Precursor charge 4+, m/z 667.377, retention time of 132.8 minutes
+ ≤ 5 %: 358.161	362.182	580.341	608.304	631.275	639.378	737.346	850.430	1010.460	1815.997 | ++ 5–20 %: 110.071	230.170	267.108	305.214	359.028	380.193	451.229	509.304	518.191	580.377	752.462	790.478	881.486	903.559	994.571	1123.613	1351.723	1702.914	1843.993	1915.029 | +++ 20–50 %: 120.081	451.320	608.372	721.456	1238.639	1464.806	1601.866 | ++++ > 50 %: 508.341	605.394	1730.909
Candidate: [+304.2071]-FGVIC[+57.0215]LEDLIHEIAFPGK[+304.2071] [near certain, 99%]
Chemical formula: C112[13C]14H198N24[15N]4O32S
Theoretical neutral mass: 2665.4799 Da
Share of listed intensity explained: 90%
Backbone bonds with an ion: 16 of 17
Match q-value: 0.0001
Protein: Large ribosomal subunit protein uL30-like 1 (Rpl7l1, Q9D8M4)
Location: 180-197
Stretches of unproven order: F1-G2
Peak assignments: imm H = 110.07, imm F = 120.08, internal-HE = 267.11, cleaved tag = 305.21, internal-LED = 358.16, internal-IHE-H2O = 362.18, internal-IHE = 380.19, internal-HEIA = 451.23, y1 = 451.32, y2 = 508.34, b2 = 509.30, internal-C[+57.0215]LED = 518.19, a3 = 580.38, y3 = 605.39, b3 = 608.37, b4 = 721.46, y4 = 752.46, b5 = 881.49, b6 = 994.57, b7 = 1123.61, b8 = 1238.64, b9 = 1351.72, b10 = 1464.81, b11 = 1601.87, a12 = 1702.91, b12 = 1730.91, a13 = 1816.00, b13 = 1843.99, b14 = 1915.03

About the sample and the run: Organism(s): Mus musculus. enzyme=trypsin. The measurements were made on Orbitrap Fusion Lumos.